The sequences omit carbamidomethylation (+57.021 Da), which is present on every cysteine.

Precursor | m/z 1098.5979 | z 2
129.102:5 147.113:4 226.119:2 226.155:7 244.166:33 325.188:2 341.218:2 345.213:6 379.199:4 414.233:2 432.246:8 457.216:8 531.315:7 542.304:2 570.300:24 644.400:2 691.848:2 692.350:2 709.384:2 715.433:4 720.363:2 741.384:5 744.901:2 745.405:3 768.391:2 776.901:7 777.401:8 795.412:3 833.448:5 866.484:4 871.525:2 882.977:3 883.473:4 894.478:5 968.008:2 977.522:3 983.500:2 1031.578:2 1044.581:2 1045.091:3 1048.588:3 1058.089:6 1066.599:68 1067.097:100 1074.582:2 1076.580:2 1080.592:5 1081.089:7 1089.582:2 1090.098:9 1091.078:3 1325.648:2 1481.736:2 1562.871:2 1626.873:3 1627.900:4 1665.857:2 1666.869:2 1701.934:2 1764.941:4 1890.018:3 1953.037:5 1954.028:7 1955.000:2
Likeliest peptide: GRNEIPQVM[+15.9949]NGLGVAIVSTPK (confidence 99%)
Mods: oxidation on M9
Formula: C94H162N28O30S
Theoretical neutral mass: 2195.1732 Da
Mass error: +3.6 ppm
Source protein: Small ribosomal subunit protein uS8 (rpsH, Q2SU41)
Position in protein: 89-109
Organism: Burkholderia thailandensis
Precursor neutral mass: 2195.181 Da
Matched peaks:
1067.097  precursor-CH4SO²⁺ M+1
1066.599  precursor-CH4SO²⁺
244.166  y2
570.300  b5
432.246  y4
457.216  b4
777.401  b7-H2O
776.901  b15²⁺
226.155  y2-H2O
531.315  y5
1954.028  b19 M+1
345.213  y3
129.102  y1-H2O
741.384  b14²⁺
894.478  b8
833.448  b16²⁺
1953.037  b19
715.433  y7
1764.941  b17
883.473  b17²⁺ M+1
866.484  a8
147.113  y1
1626.873  y16
977.522  b9-CH4SO
882.977  b17²⁺
795.412  b7
968.008  b19-H2O²⁺
1089.582  precursor-H2O²⁺
768.391  b15-NH3²⁺
1481.736  b14
325.188  int(PQV)
1666.869  b16 M+1
644.400  y6
871.525  y9
542.304  a5
692.350  b13²⁺ M+1
414.233  y4-H2O
1665.857  b16
691.848  b13²⁺
341.218  int(LGVA)
1325.648  b12

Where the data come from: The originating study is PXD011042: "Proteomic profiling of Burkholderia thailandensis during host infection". Species in the dataset: Homo sapiens and Burkholderia thailandensis. Sample conditions: extract: total lysate (input); fraction: gel band 10. The peptides come from proteins digested with trypsin. The peptides were measured on Q Exactive.